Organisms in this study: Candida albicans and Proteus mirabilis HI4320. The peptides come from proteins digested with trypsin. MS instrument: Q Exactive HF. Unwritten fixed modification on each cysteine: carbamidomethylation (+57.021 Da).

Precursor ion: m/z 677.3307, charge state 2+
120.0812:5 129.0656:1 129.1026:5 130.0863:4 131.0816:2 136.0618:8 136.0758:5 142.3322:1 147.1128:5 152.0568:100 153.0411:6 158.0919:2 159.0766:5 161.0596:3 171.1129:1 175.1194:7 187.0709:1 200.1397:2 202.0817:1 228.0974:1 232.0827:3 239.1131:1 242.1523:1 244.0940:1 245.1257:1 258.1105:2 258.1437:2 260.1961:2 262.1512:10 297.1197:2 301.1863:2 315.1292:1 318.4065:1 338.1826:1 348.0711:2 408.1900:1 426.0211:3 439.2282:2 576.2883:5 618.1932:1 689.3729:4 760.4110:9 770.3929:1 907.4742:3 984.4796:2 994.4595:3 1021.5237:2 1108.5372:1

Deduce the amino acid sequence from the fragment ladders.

For precursor m/z 677.3307 and charge 2+: neutral mass 1352.647 Da.

y ladder as read from the C-terminus, with water plus a proton (19.018) as the base:
y1 175.1194: +156.1016 = R
y2 338.1826: +163.0632 = Y
y3 439.2282: +101.0456 = T
y4 576.2883: +137.0601 = H
y5 689.3729: +113.0846 = L/I
y6 760.4110: +71.0381 = A
y7 907.4742: +147.0632 = F
y8 1021.5237: +114.0495 = N
Delta mass, final y ion to intact peptide (MH+): 332.13 = a gap that this step does not resolve

These singly charged ions give only part of the sequence: (332.13 Da)NFALHTYR. Mass does not tell L from I, so L stands for either.

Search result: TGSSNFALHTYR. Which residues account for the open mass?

332.13 = TGSS (calculated 332.133)
Whole peptide: calculated 1352.647 Da, measured 1352.647.

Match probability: 0.99
Assignments:
  120.0812 imm(F)
  131.0816 a2+
  136.0758 imm(Y)
  158.0919 y1-NH3+
  159.0766 b2+
  175.1194 y1+
  228.0974 b3-H2O+
  315.1292 b4-H2O+
  338.1826 y2+
  439.2282 y3+
  576.2883 y4+
  689.3729 y5+
  760.4110 y6+
  907.4742 y7+
  1021.5237 y8+